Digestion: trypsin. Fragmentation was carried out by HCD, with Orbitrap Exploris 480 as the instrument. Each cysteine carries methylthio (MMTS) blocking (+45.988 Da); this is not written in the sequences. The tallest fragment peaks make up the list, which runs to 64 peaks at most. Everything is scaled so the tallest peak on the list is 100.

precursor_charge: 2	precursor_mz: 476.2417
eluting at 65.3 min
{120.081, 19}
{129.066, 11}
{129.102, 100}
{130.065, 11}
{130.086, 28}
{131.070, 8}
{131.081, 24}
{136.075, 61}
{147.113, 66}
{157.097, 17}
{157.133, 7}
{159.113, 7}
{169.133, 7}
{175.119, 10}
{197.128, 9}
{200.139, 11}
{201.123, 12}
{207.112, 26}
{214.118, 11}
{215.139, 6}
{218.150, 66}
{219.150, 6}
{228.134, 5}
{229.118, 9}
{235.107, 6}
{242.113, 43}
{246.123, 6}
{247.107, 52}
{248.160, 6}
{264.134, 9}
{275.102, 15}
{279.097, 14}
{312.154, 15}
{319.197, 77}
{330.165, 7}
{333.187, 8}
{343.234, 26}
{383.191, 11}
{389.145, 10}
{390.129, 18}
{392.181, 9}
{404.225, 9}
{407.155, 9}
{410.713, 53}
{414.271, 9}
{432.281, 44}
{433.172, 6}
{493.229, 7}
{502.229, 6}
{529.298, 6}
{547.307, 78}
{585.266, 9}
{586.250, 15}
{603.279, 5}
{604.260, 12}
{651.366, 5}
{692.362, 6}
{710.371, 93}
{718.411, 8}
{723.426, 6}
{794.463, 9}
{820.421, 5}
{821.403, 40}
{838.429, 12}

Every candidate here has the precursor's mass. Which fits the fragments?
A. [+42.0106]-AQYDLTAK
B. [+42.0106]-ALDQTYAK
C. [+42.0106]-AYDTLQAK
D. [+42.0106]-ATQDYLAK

A, peptide [+42.0106]-AQYDLTAK. In terms of matched b and y ions, the counts are 8 for A, 3 for B, 3 for C and 3 for D.

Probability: 99%
Peak labels: 147.113 (y1 +K), 218.150 (y2 +A), 319.197 (y3 +T), 432.281 (y4 +L), 547.307 (y5 +D), 710.371 (y6 +Y), 838.429 (y7 +Q), 242.113 (b2 +[+42.0106]-AQ), 129.102 (y1-H2O), 130.086 (y1-NH3), 200.139 (y2-H2O), 201.123 (y2-NH3), 414.271 (y4-H2O), 529.298 (y5-H2O), 692.362 (y6-H2O), 820.421 (y7-H2O), 821.403 (y7-NH3), 410.713 (y7-H2O^2), 214.118 (a2), 197.128 (int LT-H2O), 215.139 (int LT), 229.118 (int DL), 279.097 (int YD), 312.154 (int DLT-H2O), 330.165 (int DLT), 392.181 (int YDL), 407.155 (int QYD), 493.229 (int YDLT), 136.075 (Y immonium)